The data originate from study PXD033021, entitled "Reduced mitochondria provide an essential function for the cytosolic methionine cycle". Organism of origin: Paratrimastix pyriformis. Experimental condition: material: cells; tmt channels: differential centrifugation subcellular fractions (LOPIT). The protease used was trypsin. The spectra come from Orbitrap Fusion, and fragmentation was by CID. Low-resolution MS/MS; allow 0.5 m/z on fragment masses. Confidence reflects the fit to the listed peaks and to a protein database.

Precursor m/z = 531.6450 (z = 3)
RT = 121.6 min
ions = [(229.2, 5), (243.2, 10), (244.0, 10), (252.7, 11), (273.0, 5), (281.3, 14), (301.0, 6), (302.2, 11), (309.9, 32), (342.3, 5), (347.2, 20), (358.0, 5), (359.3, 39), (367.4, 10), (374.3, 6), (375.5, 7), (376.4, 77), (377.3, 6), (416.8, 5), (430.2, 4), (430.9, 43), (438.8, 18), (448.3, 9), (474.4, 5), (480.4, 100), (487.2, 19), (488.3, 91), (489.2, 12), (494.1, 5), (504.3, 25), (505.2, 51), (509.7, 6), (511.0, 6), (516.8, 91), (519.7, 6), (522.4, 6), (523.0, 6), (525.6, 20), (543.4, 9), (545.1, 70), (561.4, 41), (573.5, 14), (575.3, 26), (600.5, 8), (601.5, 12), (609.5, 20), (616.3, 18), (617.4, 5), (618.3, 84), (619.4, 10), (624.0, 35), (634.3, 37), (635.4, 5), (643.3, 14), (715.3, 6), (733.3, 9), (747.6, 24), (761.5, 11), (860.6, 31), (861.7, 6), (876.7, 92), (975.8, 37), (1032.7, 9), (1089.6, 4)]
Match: [TMT6plex]-FVVWDVGGQK[TMT6plex]
Certainty: near certain
Modified residues: a TMT 6/10/11-plex tag on the N-terminus and a TMT 6/10/11-plex tag on K10 | Formula: C70[13C]8H119N15[15N]2O18 | Intensity explained: 57% | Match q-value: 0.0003 | Protein match: ADP-ribosylation factor 1 (PAPYR_8108, A0ABQ8UBF6) | Protein positions: 97-106 | Order not fixed by the main ion series: F1-V3
Assignments:
mz,ion
376.4,y1
504.3,y2
252.7,y2^2
561.4,y3
281.3,y3^2
618.3,y4
309.9,y4^2
359.3,y5^2
416.8,y6^2
509.7,y7^2
575.3,b3
761.5,b4
876.7,b5
438.8,b5^2
975.8,b6
488.3,b6^2
1032.7,b7
516.8,b7^2
1089.6,b8
545.1,b8^2
543.4,y3-H2O
601.5,y4-NH3
448.3,a2
619.4,y4+i